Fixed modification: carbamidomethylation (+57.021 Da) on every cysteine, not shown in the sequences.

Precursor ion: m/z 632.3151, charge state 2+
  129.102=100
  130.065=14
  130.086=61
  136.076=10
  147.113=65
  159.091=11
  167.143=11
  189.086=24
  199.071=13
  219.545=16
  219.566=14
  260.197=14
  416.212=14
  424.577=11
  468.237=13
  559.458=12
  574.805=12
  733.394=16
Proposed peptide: no confident match

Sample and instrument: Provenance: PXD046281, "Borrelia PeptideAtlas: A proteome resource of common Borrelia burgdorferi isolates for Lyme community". Source organism: Borreliella burgdorferi. Sample details: strain: B31-5A4; method: Q Exactive.